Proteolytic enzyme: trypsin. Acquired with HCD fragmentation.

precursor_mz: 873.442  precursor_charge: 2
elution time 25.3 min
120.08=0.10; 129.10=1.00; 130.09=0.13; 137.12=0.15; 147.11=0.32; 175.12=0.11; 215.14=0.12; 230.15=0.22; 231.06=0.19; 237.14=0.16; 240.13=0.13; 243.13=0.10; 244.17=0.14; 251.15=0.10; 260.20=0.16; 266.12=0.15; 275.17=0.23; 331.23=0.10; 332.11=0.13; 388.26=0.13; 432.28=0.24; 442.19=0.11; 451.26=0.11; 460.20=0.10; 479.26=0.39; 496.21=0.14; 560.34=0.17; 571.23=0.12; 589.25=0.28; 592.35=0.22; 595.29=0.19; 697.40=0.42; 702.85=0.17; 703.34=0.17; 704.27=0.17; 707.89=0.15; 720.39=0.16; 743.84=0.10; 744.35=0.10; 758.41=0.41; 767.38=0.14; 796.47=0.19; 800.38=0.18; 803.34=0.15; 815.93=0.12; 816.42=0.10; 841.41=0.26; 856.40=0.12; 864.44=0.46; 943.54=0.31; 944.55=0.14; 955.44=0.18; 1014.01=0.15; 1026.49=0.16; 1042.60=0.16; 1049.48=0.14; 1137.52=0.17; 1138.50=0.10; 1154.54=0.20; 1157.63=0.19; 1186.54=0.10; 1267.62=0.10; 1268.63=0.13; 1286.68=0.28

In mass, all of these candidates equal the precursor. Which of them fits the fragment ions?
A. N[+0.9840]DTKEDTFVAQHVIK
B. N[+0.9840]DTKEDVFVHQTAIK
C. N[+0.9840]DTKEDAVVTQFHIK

B

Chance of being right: 0.99
Peaks accounted for: y1-H2O at 129.10; p-H2O²⁺ at 864.44; y6 at 697.40; y13²⁺ at 758.41; y1 at 147.11; y8 at 943.54; b5 at 589.25; y11 at 1286.68; y4 at 432.28; internal-TK at 230.15; y10 at 1157.63; b2 at 231.06; y7 at 796.47; b14²⁺ at 800.38; b6 at 704.27; y5 at 560.34; y2 at 260.20; internal-VH at 237.14; y9 at 1042.60; y12²⁺ at 707.89; b7 at 803.34; internal-HQ at 266.12; b9 at 1049.48; b3 at 332.11; y1-NH3 at 130.09; y14²⁺ at 815.93; b5-H2O at 571.23; b4-H2O at 442.19; b4 at 460.20; y3 at 331.23; b13²⁺ at 743.84; b10 at 1186.54; imm(F) at 120.08